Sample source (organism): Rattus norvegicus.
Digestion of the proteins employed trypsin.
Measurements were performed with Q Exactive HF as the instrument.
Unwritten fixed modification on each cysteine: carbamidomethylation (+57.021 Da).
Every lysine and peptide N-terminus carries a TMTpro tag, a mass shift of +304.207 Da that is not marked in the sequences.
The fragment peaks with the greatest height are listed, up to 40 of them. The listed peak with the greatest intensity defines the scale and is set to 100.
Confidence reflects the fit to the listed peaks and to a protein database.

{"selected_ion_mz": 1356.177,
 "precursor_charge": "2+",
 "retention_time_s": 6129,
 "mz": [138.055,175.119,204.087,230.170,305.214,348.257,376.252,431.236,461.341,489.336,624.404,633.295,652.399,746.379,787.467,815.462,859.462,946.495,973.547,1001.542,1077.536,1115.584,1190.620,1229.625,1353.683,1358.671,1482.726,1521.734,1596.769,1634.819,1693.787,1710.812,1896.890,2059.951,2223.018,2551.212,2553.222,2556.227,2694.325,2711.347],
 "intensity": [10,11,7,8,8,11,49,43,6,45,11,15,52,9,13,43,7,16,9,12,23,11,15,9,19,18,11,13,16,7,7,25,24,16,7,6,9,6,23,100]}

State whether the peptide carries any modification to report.
No modifications to list.

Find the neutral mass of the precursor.
2710.339 Da, the result of (m/z minus 1.00728) times 2.

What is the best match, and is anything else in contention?
ALYYWNNEYIMSLISDNAAR
Estimated confidence: 99%

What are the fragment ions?
y1+ (175.119), intact tag (305.214), a1+ (348.257), b1+ (376.252), y4+ (431.236), a2+ (461.341), b2+ (489.336), a3+ (624.404), y6+ (633.295), b3+ (652.399), y7+ (746.379), a4+ (787.467), b4+ (815.462), y8+ (859.462), y9+ (946.495), a5+ (973.547), b5+ (1001.542), y10+ (1077.536), b6+ (1115.584), y11+ (1190.620), b7+ (1229.625), y12+ (1353.683), b8+ (1358.671), y13+ (1482.726), b9+ (1521.734), y14+ (1596.769), b10+ (1634.819), y15-NH3+ (1693.787), y15+ (1710.812), y16+ (1896.890), y17+ (2059.951), y18+ (2223.018), precursor+ (2711.347)